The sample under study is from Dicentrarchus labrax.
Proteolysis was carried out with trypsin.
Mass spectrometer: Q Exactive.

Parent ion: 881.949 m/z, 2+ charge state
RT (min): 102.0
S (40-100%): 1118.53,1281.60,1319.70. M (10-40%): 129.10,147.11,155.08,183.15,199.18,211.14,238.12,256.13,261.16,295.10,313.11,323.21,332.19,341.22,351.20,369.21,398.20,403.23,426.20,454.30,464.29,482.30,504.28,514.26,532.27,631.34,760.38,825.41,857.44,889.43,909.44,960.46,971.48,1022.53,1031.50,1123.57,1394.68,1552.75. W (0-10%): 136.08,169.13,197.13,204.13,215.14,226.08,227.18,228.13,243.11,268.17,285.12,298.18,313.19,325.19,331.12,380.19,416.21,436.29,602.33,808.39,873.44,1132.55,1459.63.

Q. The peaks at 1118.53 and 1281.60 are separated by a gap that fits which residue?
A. It works out to 163.07, which fits tyrosine (Y) (residue mass 163.06).

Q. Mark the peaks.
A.
y1 147.11
y2 204.13
y3 261.16
y4 332.19
y5 403.23
y6 532.27
y7 631.34
y8 760.38
y9 889.43
y10 960.46
y11 1031.50
y12 1118.53
y13 1281.60
y14 1394.68
y16 1552.75
y17++ 825.41
b2 211.14
b3 268.17
b4 369.21
b5 482.30
b11 1132.55
y1-H2O 129.10
y6-H2O 514.26
b4-H2O 351.20
b5-H2O 464.29
a2 183.15
a4 341.22
a5 454.30
precursor-NH3++ 873.44
int(PG) 155.08
int(TI-H2O) 197.13
int(TI) 215.14
int(PGT-H2O) 238.12
int(PGT) 256.13
Imm-Y 136.08

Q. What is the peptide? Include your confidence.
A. LPGTIYSAAEEVEAAGGK (0.99)

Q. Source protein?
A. Hydroxysteroid dehydrogenase-like protein 2 (LOC127367653, A0A8P4KP60), residues 53 to 70; it is shared, with other genes numbering 7.

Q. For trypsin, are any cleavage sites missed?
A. Missed sites: 0.